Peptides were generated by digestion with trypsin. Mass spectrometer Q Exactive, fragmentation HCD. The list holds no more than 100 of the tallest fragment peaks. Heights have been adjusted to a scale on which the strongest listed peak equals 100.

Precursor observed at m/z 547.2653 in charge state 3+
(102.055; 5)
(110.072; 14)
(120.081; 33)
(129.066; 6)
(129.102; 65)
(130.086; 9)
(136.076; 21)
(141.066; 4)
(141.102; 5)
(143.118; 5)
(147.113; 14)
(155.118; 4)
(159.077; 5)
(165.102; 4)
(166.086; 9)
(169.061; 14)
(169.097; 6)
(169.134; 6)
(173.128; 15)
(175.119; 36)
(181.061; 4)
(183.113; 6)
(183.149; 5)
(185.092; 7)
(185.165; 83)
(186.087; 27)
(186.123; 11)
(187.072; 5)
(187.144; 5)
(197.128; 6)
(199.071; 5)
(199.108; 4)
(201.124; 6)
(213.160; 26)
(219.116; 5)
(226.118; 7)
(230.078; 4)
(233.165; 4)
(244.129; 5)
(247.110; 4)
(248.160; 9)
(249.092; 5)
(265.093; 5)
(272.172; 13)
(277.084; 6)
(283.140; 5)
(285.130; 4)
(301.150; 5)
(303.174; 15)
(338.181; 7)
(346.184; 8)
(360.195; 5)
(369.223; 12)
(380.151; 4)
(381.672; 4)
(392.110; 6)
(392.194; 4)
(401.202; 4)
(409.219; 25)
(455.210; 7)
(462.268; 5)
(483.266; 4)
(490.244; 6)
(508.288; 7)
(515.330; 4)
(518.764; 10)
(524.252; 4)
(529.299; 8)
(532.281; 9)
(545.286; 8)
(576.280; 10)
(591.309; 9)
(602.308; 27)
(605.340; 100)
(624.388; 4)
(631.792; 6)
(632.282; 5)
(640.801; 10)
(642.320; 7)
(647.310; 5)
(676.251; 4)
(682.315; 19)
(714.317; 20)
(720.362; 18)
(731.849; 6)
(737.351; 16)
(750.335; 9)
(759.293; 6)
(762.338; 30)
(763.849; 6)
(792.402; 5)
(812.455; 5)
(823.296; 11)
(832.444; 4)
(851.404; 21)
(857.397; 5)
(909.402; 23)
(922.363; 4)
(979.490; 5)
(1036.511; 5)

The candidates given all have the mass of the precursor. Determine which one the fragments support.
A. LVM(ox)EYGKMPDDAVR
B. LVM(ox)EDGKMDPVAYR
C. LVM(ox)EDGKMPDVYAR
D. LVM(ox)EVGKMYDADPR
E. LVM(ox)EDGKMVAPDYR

B, sequence LVM(ox)EDGKMDPVAYR. Count the b and y ions that match: 7 for A, 17 for B, 14 for C, 8 for D and 13 for E.

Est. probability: 0.99
Annotated peaks: {"y(1)": 175.119, "y(2)": 338.181, "y(3)": 409.219, "y(4)": 508.288, "y(5)": 605.340, "y(5) 2+": 303.174, "y(6)": 720.362, "y(7)": 851.404, "y(8)": 979.490, "y(9)": 1036.511, "y(9) 2+": 518.764, "y(10) 2+": 576.280, "y(11) 2+": 640.801, "y(12) 2+": 714.317, "y(13) 2+": 763.849, "b(2)": 213.160, "b(3)": 360.195, "y(3)-NH3": 392.194, "y(11)-H2O 2+": 631.792, "y(11)-NH3 2+": 632.282, "y(12)-CH4SO 2+": 682.315, "y(13)-CH4SO 2+": 731.849, "a(2)": 185.165, "int. DGK": 301.150, "int. M(ox)ED": 392.110, "imm(E)": 102.055, "imm(Y)": 136.076}